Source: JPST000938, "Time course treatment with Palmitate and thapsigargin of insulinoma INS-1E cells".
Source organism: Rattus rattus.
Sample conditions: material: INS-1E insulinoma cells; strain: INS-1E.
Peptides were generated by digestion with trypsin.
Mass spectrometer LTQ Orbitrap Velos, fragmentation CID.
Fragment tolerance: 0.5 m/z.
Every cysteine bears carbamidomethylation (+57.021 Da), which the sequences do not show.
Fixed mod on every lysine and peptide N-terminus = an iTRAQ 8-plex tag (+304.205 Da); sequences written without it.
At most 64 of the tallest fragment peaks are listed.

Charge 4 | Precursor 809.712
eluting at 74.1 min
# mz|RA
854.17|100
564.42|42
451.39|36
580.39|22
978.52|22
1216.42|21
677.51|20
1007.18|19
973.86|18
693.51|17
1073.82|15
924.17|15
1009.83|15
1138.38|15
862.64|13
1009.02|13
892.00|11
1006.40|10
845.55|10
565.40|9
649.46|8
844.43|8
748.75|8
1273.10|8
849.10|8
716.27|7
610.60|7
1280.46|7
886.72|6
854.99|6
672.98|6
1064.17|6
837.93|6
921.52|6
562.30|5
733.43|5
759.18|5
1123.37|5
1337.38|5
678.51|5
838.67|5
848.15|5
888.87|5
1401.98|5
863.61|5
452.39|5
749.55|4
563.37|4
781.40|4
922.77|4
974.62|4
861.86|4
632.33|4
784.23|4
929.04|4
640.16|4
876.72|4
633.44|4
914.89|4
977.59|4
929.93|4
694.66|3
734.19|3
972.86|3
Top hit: SKDQFEFALTAVAEEVNAILK (0.99)
Modified residues: only the fixed ones; Formula: C126[13C]21H239N34[15N]3O43; Matched intensity: 34%; Bond coverage: 9 of 20; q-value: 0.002; Measured neutral mass: 3234.819 Da; Residues whose order the peaks leave open: S1-A11, N17-A18
Peak labels:
- y1+, 451.39
- y2+, 564.42
- y3+, 677.51
- y5+, 862.64
- b11++, 924.17
- b12++, 973.86
- b13++, 1009.02
- b14++, 1073.82
- b15++, 1138.38
- b18++, 1280.46
- y5-NH3+, 845.55
- y1+ M+1, 452.39
- y2+ M+1, 565.40
- y3+ M+1, 678.51
- y5+ M+1, 863.61